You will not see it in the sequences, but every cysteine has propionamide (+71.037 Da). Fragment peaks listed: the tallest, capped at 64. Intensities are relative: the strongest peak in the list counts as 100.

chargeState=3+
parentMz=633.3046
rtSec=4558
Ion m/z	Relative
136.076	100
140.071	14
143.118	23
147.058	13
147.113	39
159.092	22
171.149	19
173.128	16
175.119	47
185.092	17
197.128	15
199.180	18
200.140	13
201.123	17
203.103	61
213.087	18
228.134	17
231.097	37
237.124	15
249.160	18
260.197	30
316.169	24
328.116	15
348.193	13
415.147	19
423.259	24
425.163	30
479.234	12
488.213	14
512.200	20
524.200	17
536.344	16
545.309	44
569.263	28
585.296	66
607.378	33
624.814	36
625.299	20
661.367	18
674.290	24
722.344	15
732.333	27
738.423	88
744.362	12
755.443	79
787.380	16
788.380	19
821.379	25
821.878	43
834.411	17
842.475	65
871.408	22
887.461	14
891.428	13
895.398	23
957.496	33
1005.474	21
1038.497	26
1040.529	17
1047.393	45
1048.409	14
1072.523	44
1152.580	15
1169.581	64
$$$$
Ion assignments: y1+ +K 147.113; y2+ +L 260.197; y3+ +Y 423.259; y4+ +L 536.344; y5+ +A 607.378; y6+ +M 738.423; y13++ 834.411; b2+ +TE 231.097; b8+ 1047.393; b8++ 524.200; b2-H2O+ 213.087; a2+ 203.103; int. IMA 316.169; int. ALY 348.193; int. MALY 479.234; immonium Y 136.076
Leading candidate: TECNHYNNIMALYLK (prob. 0.99)
Mods: only the fixed ones; Calculated monoisotopic mass: 1896.8862 Da; Error: +3.0 ppm; Share of listed intensity explained: 32%; Backbone bonds with an ion: 8 of 14; Source protein: DNA damage-binding protein 1 (DDB1, Q16531); Position in protein: 901-915; Species: Homo sapiens; Measured neutral mass: 1896.892 Da

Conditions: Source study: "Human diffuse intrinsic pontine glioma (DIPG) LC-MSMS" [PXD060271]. Sample species: Homo sapiens. Peptides were generated by digestion with trypsin. Acquired on Q Exactive HF with HCD.